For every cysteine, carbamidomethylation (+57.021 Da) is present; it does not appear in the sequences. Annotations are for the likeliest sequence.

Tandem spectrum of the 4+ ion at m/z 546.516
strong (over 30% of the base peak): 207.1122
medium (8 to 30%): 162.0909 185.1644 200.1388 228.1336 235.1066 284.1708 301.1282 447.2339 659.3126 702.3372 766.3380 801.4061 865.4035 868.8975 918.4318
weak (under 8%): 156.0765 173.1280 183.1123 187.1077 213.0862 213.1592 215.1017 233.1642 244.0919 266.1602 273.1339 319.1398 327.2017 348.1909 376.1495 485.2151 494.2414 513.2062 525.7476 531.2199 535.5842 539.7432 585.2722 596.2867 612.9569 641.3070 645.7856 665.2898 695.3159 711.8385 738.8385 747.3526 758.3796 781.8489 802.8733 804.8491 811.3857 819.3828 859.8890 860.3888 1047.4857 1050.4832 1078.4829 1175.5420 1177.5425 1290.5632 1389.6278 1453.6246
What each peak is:
284.1708: y2+ +HK
447.2339: y3+ +Y
659.3126: y5+ +PD
758.3796: y6+ +V
711.8385: y11++
747.3526: y12++ +A
235.1066: b2+ +SF
348.1909: b3+ +I
266.1602: y2-H2O+
641.3070: y5-H2O+
738.8385: y12-NH3++
859.8890: y14-H2O++
860.3888: b15-NH3++
207.1122: a2+
185.1644: IV-CO internal
187.1077: VD-CO internal
213.0862: PD internal
213.1592: IV internal
215.1017: VD internal
244.0919: DQ internal
273.1339: YH-CO internal
301.1282: YH internal
376.1495: PDY internal
513.2062: PDYH internal
Interpretation: SFIVDQANRPHCVPDYHK (99%)
Modifications: only the fixed ones; Calculated mass: 2182.0378 Da; Intensity explained: 54%; Bond coverage: 8 of 17; Protein match: Zyxin (ZYX, Q15942); Protein positions: 481-498; Organism: Homo sapiens; Observed mass: 2182.035 Da; Order taken from the database: S1-F2, V4-Q6, N8-C12, P14-D15, H17-K18

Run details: The sample was obtained from Homo sapiens. Frag. method: HCD.